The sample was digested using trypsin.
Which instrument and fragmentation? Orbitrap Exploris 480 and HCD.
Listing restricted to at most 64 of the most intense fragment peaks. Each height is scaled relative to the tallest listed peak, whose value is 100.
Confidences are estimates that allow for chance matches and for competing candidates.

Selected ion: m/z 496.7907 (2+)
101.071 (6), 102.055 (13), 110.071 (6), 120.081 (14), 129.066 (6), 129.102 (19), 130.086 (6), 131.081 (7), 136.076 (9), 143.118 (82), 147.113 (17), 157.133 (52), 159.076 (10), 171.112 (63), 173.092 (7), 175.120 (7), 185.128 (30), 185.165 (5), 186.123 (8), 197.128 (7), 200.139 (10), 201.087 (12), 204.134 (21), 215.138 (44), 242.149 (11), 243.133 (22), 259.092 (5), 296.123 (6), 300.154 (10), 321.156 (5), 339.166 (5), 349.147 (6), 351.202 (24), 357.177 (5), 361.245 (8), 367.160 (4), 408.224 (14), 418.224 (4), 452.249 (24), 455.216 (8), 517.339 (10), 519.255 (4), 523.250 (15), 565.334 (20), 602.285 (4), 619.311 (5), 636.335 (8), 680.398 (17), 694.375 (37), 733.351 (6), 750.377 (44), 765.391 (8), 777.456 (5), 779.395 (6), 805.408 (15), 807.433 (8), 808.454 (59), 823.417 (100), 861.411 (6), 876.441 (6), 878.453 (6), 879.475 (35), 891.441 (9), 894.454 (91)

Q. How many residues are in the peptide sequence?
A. Its length is 10 residues.

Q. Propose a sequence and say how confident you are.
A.
  LAGAYGVTIK - 99%

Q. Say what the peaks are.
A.
- y8, 808.45
- a2, 157.13
- b2, 185.13
- y1-H2O, 129.10
- y6, 680.40
- y1, 147.11
- b3, 242.15
- imm(Y), 136.08
- y3, 361.25
- y1-NH3, 130.09
Likely co-fragmented peptide: VAEELTFGK, 2+, precursor 497.27. Ions: b2 171.11, y2 204.13, b3 300.15, y3 351.20, y4 452.25, y5 565.33, y6 694.38, y7 823.42, y8 894.45